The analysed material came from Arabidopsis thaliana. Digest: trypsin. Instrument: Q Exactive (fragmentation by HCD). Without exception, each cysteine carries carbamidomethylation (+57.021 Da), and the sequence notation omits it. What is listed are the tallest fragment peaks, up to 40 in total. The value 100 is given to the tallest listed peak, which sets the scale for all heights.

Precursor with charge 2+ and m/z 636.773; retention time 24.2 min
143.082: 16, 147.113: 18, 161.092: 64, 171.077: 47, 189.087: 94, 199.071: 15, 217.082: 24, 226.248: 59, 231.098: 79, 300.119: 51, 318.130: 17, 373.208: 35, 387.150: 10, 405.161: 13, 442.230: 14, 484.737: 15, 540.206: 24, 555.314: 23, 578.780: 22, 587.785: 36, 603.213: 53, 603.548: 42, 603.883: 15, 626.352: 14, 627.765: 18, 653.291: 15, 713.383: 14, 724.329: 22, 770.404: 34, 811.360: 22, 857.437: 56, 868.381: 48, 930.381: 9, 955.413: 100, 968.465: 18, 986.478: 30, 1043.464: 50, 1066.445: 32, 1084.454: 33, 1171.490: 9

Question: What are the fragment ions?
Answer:
m/z 147.113: y1 +K
m/z 373.208: y3 +PE
m/z 540.206: y4 +S[Phospho]
m/z 653.291: y5 +L
m/z 724.329: y6 +A
m/z 811.360: y7 +S
m/z 868.381: y8 +G
m/z 955.413: y9 +S
m/z 1084.454: y10 +E
m/z 1171.490: y11 +S
m/z 189.087: b2 +TS
m/z 318.130: b3 +E
m/z 405.161: b4 +S
m/z 442.230: y4-H3PO4
m/z 555.314: y5-H3PO4
m/z 626.352: y6-H3PO4
m/z 713.383: y7-H3PO4
m/z 770.404: y8-H3PO4
m/z 857.437: y9-H3PO4
m/z 986.478: y10-H3PO4
m/z 1066.445: y10-H2O
m/z 171.077: b2-H2O
m/z 300.119: b3-H2O
m/z 387.150: b4-H2O
m/z 161.092: a2
m/z 587.785: prec-H3PO4(2+)
m/z 627.765: prec-H2O(2+)
m/z 199.071: int. SE-H2O
m/z 217.082: int. SE

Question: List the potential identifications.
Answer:
1) TSESGSALS[Phospho]PEK (confidence 0.99)